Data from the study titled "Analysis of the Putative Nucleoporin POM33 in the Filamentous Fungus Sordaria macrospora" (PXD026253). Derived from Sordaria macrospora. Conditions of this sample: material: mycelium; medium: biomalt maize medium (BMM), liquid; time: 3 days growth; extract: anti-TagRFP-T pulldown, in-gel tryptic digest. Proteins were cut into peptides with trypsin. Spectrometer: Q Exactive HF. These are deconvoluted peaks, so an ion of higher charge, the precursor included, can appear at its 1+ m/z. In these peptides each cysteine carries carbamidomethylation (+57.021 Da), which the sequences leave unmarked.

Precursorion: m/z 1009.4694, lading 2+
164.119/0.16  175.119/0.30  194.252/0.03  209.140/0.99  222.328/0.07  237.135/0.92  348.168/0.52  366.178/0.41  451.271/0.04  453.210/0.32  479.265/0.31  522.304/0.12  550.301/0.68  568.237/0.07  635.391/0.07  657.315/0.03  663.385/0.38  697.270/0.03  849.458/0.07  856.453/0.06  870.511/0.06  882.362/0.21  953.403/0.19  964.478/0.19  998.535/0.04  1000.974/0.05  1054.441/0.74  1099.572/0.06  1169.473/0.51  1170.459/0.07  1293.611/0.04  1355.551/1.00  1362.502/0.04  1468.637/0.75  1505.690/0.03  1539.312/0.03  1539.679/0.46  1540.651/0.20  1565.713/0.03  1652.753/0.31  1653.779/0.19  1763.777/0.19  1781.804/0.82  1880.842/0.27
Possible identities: {"HVELALWDTAGQEDYDR": "99%"}
Calculated monoisotopic mass: 2016.9177 Da
Precursor mass error: +3.2 ppm
Share of listed intensity explained: 90%
Backbone bonds with an ion: 14 of 16
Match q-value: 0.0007
From protein: RHO1 protein (SMACR_06239, A0A8S8ZPP4)
Taxon: Sordaria macrospora
Measured neutral mass: 2016.924 Da
Fragment matches: 175.119 = y1 | 453.210 = y3 | 568.237 = y4 | 697.270 = y5 | 882.362 = y7 | 953.403 = y8 | 1054.441 = y9 | 1169.473 = y10 | 1355.551 = y11 | 1468.637 = y12 | 1539.679 = y13 | 1652.753 = y14 | 1781.804 = y15 | 1880.842 = y16 | 237.135 = b2 | 366.178 = b3 | 479.265 = b4 | 550.301 = b5 | 663.385 = b6 | 849.458 = b7 | 964.478 = b8 | 1565.713 = b14 | 1763.777 = y15-18 | 348.168 = b3-18 | 209.140 = a2 | 522.304 = a5 | 635.391 = a6